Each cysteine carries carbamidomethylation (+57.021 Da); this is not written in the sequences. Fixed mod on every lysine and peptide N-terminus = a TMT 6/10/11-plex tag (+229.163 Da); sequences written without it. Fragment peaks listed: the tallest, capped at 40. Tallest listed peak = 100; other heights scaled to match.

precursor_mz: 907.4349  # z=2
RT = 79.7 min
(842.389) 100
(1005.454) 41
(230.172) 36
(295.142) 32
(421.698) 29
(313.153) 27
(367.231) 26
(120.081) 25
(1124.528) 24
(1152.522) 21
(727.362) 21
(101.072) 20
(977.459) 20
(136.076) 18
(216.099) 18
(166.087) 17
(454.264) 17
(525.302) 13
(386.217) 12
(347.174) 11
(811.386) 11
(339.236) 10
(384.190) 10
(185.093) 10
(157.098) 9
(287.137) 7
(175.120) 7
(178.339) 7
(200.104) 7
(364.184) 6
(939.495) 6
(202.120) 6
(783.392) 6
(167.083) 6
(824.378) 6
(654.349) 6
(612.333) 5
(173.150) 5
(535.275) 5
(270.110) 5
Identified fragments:
166.087  y1 +F
367.231  b1 +H
454.264  b2 +S
525.302  b3 +A
612.333  b4 +S
727.362  b5 +D
842.389  b6 +D
1005.454  b7 +Y
1152.522  b8 +F
347.174  y3-18
824.378  b6-18
339.236  a1
977.459  a7
1124.528  a8
157.098  internal PS-28
167.083  internal PS-18
185.093  internal PS
200.104  internal QA
216.099  internal SQ
287.137  internal SQA
295.142  internal PSQ-18
313.153  internal PSQ
384.190  internal PSQA
101.072  immonium Q
120.081  immonium F
136.076  immonium Y
230.172  cleaved tag
Possible identities:
1. HSASDDYFIPSQAF (confident)
Formula: C80[13C]4H117N18[15N]O26
Precursor mass error: +1.7 ppm
Bond coverage: 9 of 13
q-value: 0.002
From protein: SPARC-like protein 1 (SPARCL1, Q14515)
Location: 355-368
Organism: Homo sapiens
Measured neutral mass: 1812.855 Da
Specificity: one end was not made by the enzyme
Order not fixed by the main ion series: I9-A13

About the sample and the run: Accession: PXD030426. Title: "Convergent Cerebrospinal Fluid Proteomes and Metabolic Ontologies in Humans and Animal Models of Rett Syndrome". The study covers Homo sapiens and Rattus norvegicus. The digestion used trypsin. Data were collected with HCD fragmentation on Orbitrap Fusion Lumos.